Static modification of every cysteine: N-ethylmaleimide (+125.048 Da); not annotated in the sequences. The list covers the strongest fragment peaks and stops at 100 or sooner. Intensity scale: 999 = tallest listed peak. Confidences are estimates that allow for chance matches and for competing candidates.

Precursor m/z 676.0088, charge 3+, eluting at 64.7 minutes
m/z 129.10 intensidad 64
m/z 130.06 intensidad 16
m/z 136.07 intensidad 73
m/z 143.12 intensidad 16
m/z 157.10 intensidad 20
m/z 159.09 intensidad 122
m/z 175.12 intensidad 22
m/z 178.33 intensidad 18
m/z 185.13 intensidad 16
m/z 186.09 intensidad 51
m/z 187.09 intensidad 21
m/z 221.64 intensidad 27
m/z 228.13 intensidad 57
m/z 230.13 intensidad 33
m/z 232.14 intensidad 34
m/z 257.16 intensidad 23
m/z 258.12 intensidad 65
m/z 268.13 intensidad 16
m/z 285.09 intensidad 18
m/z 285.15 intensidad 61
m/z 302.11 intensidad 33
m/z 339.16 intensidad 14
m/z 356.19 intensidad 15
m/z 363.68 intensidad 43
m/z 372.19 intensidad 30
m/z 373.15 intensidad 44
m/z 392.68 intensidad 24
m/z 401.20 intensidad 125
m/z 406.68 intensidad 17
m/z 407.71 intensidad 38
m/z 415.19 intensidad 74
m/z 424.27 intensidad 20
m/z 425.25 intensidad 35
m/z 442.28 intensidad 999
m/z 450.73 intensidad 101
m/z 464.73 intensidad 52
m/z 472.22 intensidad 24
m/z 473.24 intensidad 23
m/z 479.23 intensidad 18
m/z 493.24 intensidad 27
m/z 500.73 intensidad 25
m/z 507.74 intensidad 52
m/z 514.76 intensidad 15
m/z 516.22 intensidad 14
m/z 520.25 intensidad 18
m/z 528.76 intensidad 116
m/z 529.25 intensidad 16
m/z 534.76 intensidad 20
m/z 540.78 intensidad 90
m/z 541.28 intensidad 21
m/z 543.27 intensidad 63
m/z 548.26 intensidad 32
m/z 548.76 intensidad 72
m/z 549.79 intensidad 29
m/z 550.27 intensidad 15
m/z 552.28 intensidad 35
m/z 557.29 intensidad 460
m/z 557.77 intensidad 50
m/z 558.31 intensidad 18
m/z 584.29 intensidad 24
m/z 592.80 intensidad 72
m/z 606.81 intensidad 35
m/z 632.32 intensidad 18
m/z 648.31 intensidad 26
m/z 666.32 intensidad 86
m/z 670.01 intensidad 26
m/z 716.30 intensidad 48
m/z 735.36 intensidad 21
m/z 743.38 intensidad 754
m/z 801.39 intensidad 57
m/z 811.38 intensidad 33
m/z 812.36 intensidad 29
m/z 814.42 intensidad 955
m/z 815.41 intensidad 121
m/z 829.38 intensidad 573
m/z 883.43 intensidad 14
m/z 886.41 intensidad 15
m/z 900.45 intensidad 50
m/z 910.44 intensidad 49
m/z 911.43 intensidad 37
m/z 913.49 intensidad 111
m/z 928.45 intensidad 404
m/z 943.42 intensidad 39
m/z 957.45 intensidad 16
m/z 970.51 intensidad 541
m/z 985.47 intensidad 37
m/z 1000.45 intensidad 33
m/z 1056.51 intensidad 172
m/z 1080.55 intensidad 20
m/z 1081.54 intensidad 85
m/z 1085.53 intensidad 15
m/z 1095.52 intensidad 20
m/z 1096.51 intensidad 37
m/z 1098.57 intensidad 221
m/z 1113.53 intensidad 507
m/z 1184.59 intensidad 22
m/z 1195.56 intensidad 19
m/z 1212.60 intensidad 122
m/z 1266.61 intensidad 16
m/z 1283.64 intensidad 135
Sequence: IAEHTNYVQGVAWDPLGR, moderate or IAEHTNYVQGVAWDPIGR, very low
Neutral mass: 2025.005 Da
Fragment annotation for the leading candidate: GV-CO internal 129.10; imm Y 136.07; GV internal 157.10; imm W 159.09; y1 175.12; b2 185.13; QG internal 186.09; y4^2+ 221.64; VQ internal 228.13; AW-CO internal 230.13; y2 232.14; AW internal 258.12; VQG internal 285.15; WD internal 302.11; QGVA internal 356.19; y6-NH3^2+ 363.68; y6^2+ 372.19; AWD internal 373.15; b7-NH3^2+ 406.68; y7^2+ 407.71; b7^2+ 415.19; y4-H2O 424.27; y4-NH3 425.25; y4 442.28; b8^2+ 464.73; VAWD internal 472.22; HTNY internal 516.22; b9-NH3^2+ 520.25; b9^2+ 528.76; y10-H2O^2+ 540.78; y10-NH3^2+ 541.28; b10-H2O^2+ 548.26; b10-NH3^2+ 548.76; y10^2+ 549.79; b5 552.28; b11^2+ 606.81; b6-H2O 648.31; b6 666.32; parent-H2O^3+ 670.01; b13^2+ 735.36; y6 743.38; a7 801.39; b7-H2O 811.38; b7-NH3 812.36; y7 814.42; b7 829.38; a8 900.45; b8-H2O 910.44; b8-NH3 911.43; y8 913.49; b8 928.45; y9 970.51; b9 1056.51; y10-H2O 1080.55; y10-NH3 1081.54; a10 1085.53; b10-H2O 1095.52; b10-NH3 1096.51; y10 1098.57; b10 1113.53; b11-NH3 1195.56; b11 1212.60; b12-NH3 1266.61; b12 1283.64

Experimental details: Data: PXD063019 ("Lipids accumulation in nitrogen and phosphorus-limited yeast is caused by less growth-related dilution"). The study covers Yarrowia lipolytica and Rhodotorula toruloides. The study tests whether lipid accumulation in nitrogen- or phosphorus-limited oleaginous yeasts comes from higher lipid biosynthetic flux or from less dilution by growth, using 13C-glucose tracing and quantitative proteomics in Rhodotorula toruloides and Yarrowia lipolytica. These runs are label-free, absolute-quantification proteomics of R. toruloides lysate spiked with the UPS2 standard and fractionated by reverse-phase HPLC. Conditions of this sample: strain: IFO0880; material: cells; method: label-free data-dependent acquisition, Orbitrap Fusion Lumos. The protease here was trypsin. Note that fragmentation was by HCD.